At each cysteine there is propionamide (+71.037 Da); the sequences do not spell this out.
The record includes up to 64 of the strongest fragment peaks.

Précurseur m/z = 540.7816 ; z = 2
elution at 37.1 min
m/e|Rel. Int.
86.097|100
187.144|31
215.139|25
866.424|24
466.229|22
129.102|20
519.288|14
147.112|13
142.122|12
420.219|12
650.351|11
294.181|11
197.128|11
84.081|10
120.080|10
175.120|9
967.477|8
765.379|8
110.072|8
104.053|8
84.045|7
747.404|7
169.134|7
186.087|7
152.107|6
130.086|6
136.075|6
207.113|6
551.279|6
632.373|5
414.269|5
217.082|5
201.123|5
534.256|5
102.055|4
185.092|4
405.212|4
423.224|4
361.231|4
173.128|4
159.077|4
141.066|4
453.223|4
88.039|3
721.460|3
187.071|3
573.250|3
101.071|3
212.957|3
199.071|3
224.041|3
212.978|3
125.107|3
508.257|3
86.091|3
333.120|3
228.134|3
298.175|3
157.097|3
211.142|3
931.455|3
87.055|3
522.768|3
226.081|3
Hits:
#1 LTTDVQEFK (near certain)
Molecular formula: C48H77N11O17; Theoretical neutral mass: 1079.5499 Da; Share of listed intensity explained: 62%; Bond coverage: 8 of 8; Species: Bos taurus; Measured neutral mass: 1079.549 Da
Assigned peaks:
147.112: y1 +K
294.181: y2 +F
423.224: y3 +E
551.279: y4 +Q
650.351: y5 +V
765.379: y6 +D
866.424: y7 +T
967.477: y8 +T
215.139: b2 +LT
129.102: y1-H2O
130.086: y1-NH3
405.212: y3-H2O
534.256: y4-NH3
197.128: b2-H2O
298.175: b3-H2O
187.144: a2
199.071: internal TD-H2O
217.082: internal TD
228.134: internal VQ
84.045: imm(E-H2O)
84.081: imm(K-NH3)
86.097: imm(L/I)
88.039: imm(D)
101.071: imm(Q)
102.055: imm(E)
120.080: imm(F)

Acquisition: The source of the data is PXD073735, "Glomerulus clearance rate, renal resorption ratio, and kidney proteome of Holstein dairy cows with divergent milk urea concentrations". Source species: Bos taurus. Sample conditions: strain: German Holstein; material: kidney cortex and medulla; medium: total mixed ration, 15% crude protein. Proteins were subjected to digestion with trypsin. Measurements were performed with Q Exactive HF as the instrument.